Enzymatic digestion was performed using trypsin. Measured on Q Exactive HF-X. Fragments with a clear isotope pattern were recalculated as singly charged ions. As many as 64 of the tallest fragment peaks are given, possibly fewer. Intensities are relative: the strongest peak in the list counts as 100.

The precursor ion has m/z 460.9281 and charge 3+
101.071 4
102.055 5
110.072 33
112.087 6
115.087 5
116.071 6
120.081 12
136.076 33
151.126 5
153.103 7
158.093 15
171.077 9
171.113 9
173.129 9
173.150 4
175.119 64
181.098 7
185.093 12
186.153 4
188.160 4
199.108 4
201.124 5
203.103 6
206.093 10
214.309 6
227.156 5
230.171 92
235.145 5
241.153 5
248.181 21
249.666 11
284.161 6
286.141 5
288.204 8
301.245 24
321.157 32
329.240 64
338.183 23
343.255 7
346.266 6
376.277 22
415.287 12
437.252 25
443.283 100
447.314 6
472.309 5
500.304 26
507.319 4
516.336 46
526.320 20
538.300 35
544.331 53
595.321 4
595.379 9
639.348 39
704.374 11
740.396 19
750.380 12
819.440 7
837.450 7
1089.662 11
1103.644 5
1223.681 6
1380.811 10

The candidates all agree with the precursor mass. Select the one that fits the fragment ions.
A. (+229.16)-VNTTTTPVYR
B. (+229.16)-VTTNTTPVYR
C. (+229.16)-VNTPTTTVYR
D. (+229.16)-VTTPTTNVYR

(+229.16)-VNTPTTTVYR, listed as C.

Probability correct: 99%
Fragment annotation: 112.087 = Imm-R-17, 136.076 = Imm-Y, 158.093 = y1-17, 171.113 = internal TP-28, 173.129 = internal TV-28, 175.119 = y1, 181.098 = internal TP-18, 185.093 = internal TT-18, 199.108 = internal TP, 201.124 = internal TV, 203.103 = internal TT, 230.171 = cleaved tag, 301.245 = a1, 321.157 = y2-17, 329.240 = b1, 338.183 = y2, 415.287 = a2, 437.252 = y3, 443.283 = b2, 516.336 = a3, 526.320 = b3-18, 538.300 = y4, 544.331 = b3, 639.348 = y5, 740.396 = y6, 819.440 = y7-18, 837.450 = y7